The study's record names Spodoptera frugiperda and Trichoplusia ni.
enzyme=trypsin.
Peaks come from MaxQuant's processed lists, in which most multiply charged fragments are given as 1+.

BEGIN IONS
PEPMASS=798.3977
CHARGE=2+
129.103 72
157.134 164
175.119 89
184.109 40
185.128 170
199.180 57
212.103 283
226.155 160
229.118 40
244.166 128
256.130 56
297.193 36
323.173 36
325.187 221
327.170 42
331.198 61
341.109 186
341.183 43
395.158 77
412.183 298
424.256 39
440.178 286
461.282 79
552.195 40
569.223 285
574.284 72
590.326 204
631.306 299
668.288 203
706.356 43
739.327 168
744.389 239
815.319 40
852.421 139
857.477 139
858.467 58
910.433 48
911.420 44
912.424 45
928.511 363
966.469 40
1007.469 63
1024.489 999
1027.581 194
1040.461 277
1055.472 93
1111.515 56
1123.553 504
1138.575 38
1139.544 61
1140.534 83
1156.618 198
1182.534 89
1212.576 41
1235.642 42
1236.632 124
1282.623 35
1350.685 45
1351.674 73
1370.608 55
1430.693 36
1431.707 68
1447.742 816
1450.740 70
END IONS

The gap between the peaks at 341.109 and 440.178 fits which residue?
With a residue mass of 99.068, valine (V) matches the gap of 99.069.

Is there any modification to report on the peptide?
Yes, the peptide is modified: cyclisation to pyroglutamate on the N-terminus.

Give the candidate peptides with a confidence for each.
(-17.03)-QDNVEVALLGGEGSPK
Posterior probability: 99%

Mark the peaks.
928.511 (y10), 631.306 (y7), 412.183 (a4), 440.178 (b4), 569.223 (b5), 744.389 (y8), 668.288 (b6), 1156.618 (y12), 1027.581 (y11), 341.109 (b3), 739.327 (b7), 226.155 (y2-H2O), 857.477 (y9), 244.166 (y2), 574.284 (y6), 129.103 (y1-H2O), 331.198 (y3), 552.195 (b5-NH3)

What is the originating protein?
ATP-binding cassette sub-family G member 4 isoform X1 (LOC113497233, A0A7E5VW40, Trichoplusia ni), residues 401 to 416.